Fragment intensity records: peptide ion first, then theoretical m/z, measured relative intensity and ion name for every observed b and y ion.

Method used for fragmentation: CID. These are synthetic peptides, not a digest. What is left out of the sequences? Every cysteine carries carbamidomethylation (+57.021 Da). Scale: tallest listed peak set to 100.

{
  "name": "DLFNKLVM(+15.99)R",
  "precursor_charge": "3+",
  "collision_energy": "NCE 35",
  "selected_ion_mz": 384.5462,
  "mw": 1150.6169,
  "peaks": [[490.230, 2, "b4"], [462.260, 100, "y7++"], [421.223, 5, "y3"], [415.742, 1, "b7++"], [388.726, 2, "y6++"], [376.187, 3, "b3"], [366.208, 4, "b6++"], [331.705, 2, "y5++"], [322.154, 3, "y2"], [229.118, 12, "b2"], [211.115, 4, "y3++"], [175.119, 6, "y1"]]
}

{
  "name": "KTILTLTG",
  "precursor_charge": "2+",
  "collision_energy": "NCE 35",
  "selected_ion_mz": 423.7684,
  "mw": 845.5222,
  "peaks": [[771.497, 7, "b7"], [670.450, 42, "b6"], [617.387, 3, "y6"], [557.366, 29, "b5"], [504.303, 10, "y5"], [456.318, 27, "b4"], [391.219, 19, "y4"], [386.252, 100, "b7++"], [343.234, 8, "b3"], [335.729, 2, "b6++"], [290.171, 20, "y3"], [230.150, 2, "b2"], [177.087, 20, "y2"]]
}

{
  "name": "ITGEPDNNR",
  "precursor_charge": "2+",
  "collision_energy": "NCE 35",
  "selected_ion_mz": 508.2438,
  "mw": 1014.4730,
  "peaks": [[902.396, 6, "y8"], [801.349, 51, "y7"], [744.327, 3, "y6"], [615.284, 100, "y5"], [613.283, 1, "b6"], [451.702, 15, "y8++"], [403.205, 3, "y3"], [401.203, 37, "b4"], [308.146, 7, "y5++"], [289.162, 1, "y2"], [272.160, 2, "b3"], [215.139, 18, "b2"]]
}

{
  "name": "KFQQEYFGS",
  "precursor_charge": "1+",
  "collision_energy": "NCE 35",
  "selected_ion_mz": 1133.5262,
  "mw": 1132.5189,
  "peaks": [[1028.484, 42, "b8"], [1005.431, 6, "y8"], [971.462, 100, "b7"], [858.363, 4, "y7"], [824.394, 42, "b6"], [730.304, 4, "y6"], [661.330, 22, "b5"], [532.288, 17, "b4"], [404.229, 7, "b3"]]
}

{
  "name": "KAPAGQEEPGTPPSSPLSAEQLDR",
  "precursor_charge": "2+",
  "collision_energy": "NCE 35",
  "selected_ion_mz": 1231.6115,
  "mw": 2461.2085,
  "peaks": [[1931.935, 2, "b20"], [1909.914, 2, "y18"], [1780.871, 7, "y17"], [1651.829, 60, "y16"], [1644.823, 2, "b17"], [1554.776, 3, "y15"], [1497.754, 3, "y14"], [1434.686, 4, "b15"], [1396.707, 100, "y13"], [1347.654, 2, "b14"], [1299.654, 7, "y12"], [1202.601, 5, "y11"], [1167.564, 14, "y23++"], [1163.569, 3, "b12"], [1132.046, 33, "y22++"], [1115.569, 7, "y10"], [1066.516, 36, "b11"], [1048.000, 1, "y20++"], [1030.500, 4, "b21++"], [1028.537, 18, "y9"], [965.469, 3, "b10"], [931.484, 2, "y8"], [866.431, 2, "b18++"], [826.418, 2, "y16++"], [818.400, 7, "y7"], [811.394, 22, "b8"], [766.373, 2, "b16++"], [731.368, 4, "y6"], [698.857, 2, "y13++"], [682.352, 5, "b7"], [660.331, 3, "y5"], [553.309, 1, "b6"], [531.289, 4, "y4"], [425.251, 1, "b5"]]
}

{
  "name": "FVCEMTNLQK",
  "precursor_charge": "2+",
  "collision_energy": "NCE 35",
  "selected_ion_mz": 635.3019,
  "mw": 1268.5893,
  "peaks": [[1123.491, 12, "b9"], [1122.528, 3, "y9"], [1023.460, 66, "y8"], [995.432, 7, "b8"], [882.348, 3, "b7"], [863.429, 29, "y7"], [768.305, 7, "b6"], [734.387, 22, "y6"], [667.258, 8, "b5"], [603.346, 28, "y5"], [536.217, 9, "b4"], [512.234, 100, "y8++"], [502.298, 17, "y4"], [407.175, 14, "b3"], [388.255, 6, "y3"], [275.171, 4, "y2"], [247.144, 10, "b2"]]
}

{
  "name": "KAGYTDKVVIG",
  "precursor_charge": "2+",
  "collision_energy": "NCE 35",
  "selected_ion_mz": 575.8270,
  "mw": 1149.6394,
  "peaks": [[1022.552, 9, "y10"], [962.531, 34, "b9"], [951.515, 6, "y9"], [863.462, 17, "b8"], [764.394, 9, "b7"], [731.430, 5, "y7"], [636.299, 11, "b6"], [630.382, 1, "y6"], [538.311, 100, "b10++"], [521.272, 7, "b5"], [515.355, 14, "y5"], [511.779, 2, "y10++"], [481.769, 54, "b9++"], [476.261, 2, "y9++"], [432.235, 7, "b8++"], [420.224, 10, "b4"], [387.260, 1, "y4"], [288.192, 2, "y3"], [200.139, 1, "b2"], [189.123, 6, "y2"]]
}

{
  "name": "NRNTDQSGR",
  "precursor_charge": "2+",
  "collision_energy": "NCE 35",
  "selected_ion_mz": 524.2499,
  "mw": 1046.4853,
  "peaks": [[933.450, 1, "y8"], [873.381, 8, "b8"], [816.359, 4, "b7"], [777.349, 14, "y7"], [729.327, 8, "b6"], [663.306, 7, "y6"], [601.269, 100, "b5"], [562.258, 5, "y5"], [467.228, 7, "y8++"], [447.231, 86, "y4"], [437.194, 3, "b8++"], [408.683, 3, "b7++"], [389.178, 4, "y7++"], [385.194, 3, "b3"], [319.172, 5, "y3"], [271.151, 4, "b2"], [243.625, 3, "b4++"], [232.140, 1, "y2"], [175.119, 5, "y1"]]
}

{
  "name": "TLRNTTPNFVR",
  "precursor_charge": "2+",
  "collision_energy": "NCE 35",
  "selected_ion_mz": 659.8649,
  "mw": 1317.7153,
  "peaks": [[1144.611, 62, "b10"], [1045.542, 33, "b9"], [948.490, 100, "y8"], [898.474, 29, "b8"], [834.447, 48, "y7"], [733.399, 38, "y6"], [687.378, 33, "b6"], [632.352, 81, "y5"], [609.341, 14, "y10++"], [586.331, 10, "b5"], [552.799, 24, "y9++"], [535.299, 19, "y4"], [523.275, 19, "b9++"], [485.283, 10, "b4"], [421.256, 10, "y3"], [371.240, 24, "b3"]]
}

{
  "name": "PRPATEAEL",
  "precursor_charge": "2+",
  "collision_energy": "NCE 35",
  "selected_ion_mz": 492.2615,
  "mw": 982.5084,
  "peaks": [[852.421, 16, "b8"], [730.362, 11, "y7"], [723.378, 17, "b7"], [652.341, 9, "b6"], [523.299, 4, "b5"], [461.224, 2, "y4"], [426.714, 100, "b8++"], [422.251, 2, "b4"], [362.193, 12, "b7++"], [332.182, 2, "y3"], [326.674, 3, "b6++"], [261.145, 3, "y2"], [254.161, 14, "b2"]]
}

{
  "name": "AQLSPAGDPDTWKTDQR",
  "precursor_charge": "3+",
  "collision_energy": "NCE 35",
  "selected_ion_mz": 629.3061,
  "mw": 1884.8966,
  "peaks": [[1146.554, 2, "y9"], [843.908, 48, "y15++"], [837.410, 2, "b9"], [833.426, 1, "y6"], [792.370, 12, "b15++"], [787.366, 66, "y14++"], [743.850, 100, "y13++"], [740.357, 2, "b8"], [734.857, 3, "b14++"], [695.323, 2, "y12++"], [659.805, 4, "y11++"], [573.781, 8, "y9++"], [519.252, 4, "y4"], [467.741, 1, "y7++"], [400.219, 12, "b4"], [313.187, 6, "b3"], [303.178, 7, "y2"], [200.103, 7, "b2"]]
}

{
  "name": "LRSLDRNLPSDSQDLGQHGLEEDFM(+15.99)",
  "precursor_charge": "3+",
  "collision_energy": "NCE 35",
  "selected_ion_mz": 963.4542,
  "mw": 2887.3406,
  "peaks": [[1920.792, 2, "y17"], [1621.680, 13, "y14"], [1597.793, 2, "b14"], [1406.589, 2, "y12"], [1362.155, 12, "b24++"], [1310.085, 6, "y23++"], [1291.562, 19, "y11"], [1288.620, 40, "b23++"], [1267.675, 5, "b11"], [1266.569, 1, "y22++"], [1231.107, 13, "b22++"], [1210.027, 2, "y21++"], [1178.478, 8, "y10"], [1166.586, 20, "b21++"], [1152.648, 18, "b10"], [1121.457, 1, "y9"], [1102.064, 19, "b20++"], [1065.616, 2, "b9"], [1045.522, 10, "b19++"], [1017.441, 38, "y18++"], [993.398, 10, "y8"], [968.564, 1, "b8"], [948.482, 16, "b17++"], [884.453, 10, "b16++"], [856.339, 29, "y7"], [811.344, 1, "y14++"], [799.318, 100, "y6"], [741.887, 8, "b13++"], [686.234, 1, "y5"], [677.857, 2, "b12++"], [634.341, 65, "b11++"], [585.336, 22, "b5"], [576.828, 2, "b10++"], [557.191, 2, "y4"], [484.785, 7, "b8++"], [428.149, 4, "y3"], [313.122, 4, "y2"]]
}

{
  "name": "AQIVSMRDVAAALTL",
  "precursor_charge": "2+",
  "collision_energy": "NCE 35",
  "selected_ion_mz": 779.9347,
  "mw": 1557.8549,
  "peaks": [[1326.720, 6, "b13"], [1213.636, 28, "b12"], [1147.614, 2, "y11"], [1142.599, 14, "b11"], [1071.562, 10, "b10"], [1000.524, 7, "b9"], [929.541, 1, "y9"], [901.456, 2, "b8"], [744.416, 2, "y14++"], [714.387, 100, "b14++"], [680.387, 2, "y13++"], [663.864, 21, "b13++"], [658.413, 12, "y7"], [630.328, 1, "b6"], [607.322, 43, "b12++"], [571.803, 12, "b11++"], [559.345, 2, "y6"], [536.284, 2, "b10++"], [500.766, 1, "b9++"], [488.308, 3, "y5"], [417.271, 2, "y4"], [346.234, 4, "y3"], [233.150, 2, "y2"]]
}

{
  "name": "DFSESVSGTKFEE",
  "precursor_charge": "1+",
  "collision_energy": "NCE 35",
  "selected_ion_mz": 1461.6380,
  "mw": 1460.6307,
  "peaks": [[1346.611, 89, "y12"], [1314.585, 100, "b12"], [1199.543, 32, "y11"], [1185.542, 86, "b11"], [1112.511, 9, "y10"], [1038.474, 6, "b10"], [983.468, 41, "y9"], [910.379, 12, "b9"], [896.436, 13, "y8"], [809.331, 2, "b8"], [797.368, 61, "y7"], [752.310, 5, "b7"], [710.336, 26, "y6"], [665.278, 5, "b6"], [653.314, 13, "y5"], [566.209, 2, "b5"], [552.266, 21, "y4"], [424.171, 1, "y3"]]
}